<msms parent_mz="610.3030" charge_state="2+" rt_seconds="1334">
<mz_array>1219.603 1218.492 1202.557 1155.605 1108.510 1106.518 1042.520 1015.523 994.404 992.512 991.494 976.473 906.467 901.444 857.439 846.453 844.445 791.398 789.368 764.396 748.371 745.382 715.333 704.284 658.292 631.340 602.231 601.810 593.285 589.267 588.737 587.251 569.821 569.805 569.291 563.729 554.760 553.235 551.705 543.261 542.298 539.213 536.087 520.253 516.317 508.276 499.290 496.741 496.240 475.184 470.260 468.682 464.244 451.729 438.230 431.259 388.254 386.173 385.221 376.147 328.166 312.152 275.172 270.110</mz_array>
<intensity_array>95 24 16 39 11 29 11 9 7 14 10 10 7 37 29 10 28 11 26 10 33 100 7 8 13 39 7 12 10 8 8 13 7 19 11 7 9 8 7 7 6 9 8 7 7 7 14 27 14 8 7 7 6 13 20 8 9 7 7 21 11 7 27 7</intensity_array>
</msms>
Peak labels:
275.172  y3
388.254  y4
516.317  y5
631.340  y6
745.382  y7
844.445  y8
991.494  y9
496.240  y9(2+)
1106.518  y10
376.147  b3
589.267  b5
704.284  b6
499.290  y5-NH3
464.244  y9-CH4SO(2+)
1042.520  y10-CH4SO
312.152  b3-CH4SO
1219.603  precursor
Sequences that fit:
1. IDM(+15.99)VNDQLAGK, firm, 99%
Mods: oxidation on M3
Elemental formula: C50H86N14O19S
Theoretical neutral mass: 1218.5914 Da
Mass error: +0.0 ppm
Matched intensity: 42%
Bonds covered: 8 of 10
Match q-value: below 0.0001
Protein match: Outer membrane protein assembly factor BamD (bamD, Q9A6U9)
Observed mass: 1218.591 Da

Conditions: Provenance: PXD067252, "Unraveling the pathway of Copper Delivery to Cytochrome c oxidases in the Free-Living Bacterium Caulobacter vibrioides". The sample was sourced from Caulobacter vibrioides NA1000. The sample: strain: NA1000; material: whole cells. Protease: trypsin. Instrument of acquisition: timsTOF Pro.